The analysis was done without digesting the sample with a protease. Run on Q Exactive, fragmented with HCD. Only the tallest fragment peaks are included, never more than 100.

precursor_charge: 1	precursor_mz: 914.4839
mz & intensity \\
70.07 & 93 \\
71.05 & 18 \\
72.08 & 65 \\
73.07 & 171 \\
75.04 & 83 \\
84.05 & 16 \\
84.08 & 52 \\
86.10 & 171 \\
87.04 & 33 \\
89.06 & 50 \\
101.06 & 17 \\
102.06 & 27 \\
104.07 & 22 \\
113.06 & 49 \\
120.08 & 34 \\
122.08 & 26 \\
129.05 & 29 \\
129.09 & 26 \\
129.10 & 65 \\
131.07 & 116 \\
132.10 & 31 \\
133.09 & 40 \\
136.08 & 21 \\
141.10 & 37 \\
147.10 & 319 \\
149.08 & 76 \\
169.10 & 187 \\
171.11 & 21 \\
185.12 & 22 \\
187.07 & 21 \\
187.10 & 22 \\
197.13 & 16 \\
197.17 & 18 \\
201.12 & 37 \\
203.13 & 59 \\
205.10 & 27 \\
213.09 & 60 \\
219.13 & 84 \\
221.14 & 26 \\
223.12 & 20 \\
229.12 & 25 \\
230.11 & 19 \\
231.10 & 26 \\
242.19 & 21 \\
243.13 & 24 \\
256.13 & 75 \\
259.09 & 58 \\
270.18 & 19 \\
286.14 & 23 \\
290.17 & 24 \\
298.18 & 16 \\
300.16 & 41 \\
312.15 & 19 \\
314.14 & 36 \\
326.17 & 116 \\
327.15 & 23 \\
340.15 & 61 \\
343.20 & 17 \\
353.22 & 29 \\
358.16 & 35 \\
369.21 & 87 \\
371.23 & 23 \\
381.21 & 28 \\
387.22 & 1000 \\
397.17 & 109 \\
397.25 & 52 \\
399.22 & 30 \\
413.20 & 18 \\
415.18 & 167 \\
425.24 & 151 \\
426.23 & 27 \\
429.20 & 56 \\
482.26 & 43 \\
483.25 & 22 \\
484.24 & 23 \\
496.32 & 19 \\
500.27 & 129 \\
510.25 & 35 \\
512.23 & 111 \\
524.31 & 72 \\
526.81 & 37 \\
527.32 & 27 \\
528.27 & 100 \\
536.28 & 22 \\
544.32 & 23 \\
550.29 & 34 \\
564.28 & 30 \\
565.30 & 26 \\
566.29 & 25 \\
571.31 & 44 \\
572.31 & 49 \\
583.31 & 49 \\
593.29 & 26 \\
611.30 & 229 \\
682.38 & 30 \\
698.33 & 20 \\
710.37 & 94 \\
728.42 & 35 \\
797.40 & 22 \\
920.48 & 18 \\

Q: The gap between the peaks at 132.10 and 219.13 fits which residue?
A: The gap amounts to 87.03; the matching residue is serine (S) at residue mass 87.03.

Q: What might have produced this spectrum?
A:
1. EEVGIPASL (99%)

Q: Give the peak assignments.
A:
| m/z | ion |
|---|---|
| 70.07 | immonium P |
| 72.08 | immonium V |
| 84.05 | immonium E-H2O |
| 86.10 | immonium L/I |
| 102.06 | a1 |
| 132.10 | y1 |
| 201.12 | y2-H2O |
| 219.13 | y2 |
| 231.10 | a2 |
| 256.13 | PAS internal |
| 259.09 | b2 |
| 270.18 | VGI internal |
| 286.14 | EVG internal |
| 290.17 | y3 |
| 358.16 | b3 |
| 369.21 | y4-H2O |
| 387.22 | y4 |
| 397.17 | b4-H2O |
| 399.22 | EVGI internal |
| 415.18 | b4 |
| 500.27 | a5 |
| 510.25 | b5-H2O |
| 528.27 | b5 |

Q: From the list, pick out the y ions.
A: y1, y2, y3 and y4.

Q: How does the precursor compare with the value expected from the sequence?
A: From the calculated m/z, 914.4829, an error of +1.1 ppm follows.

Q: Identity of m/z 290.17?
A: At m/z 290.17: y3, corresponding to the last 3 residues (ASL), charge 1+.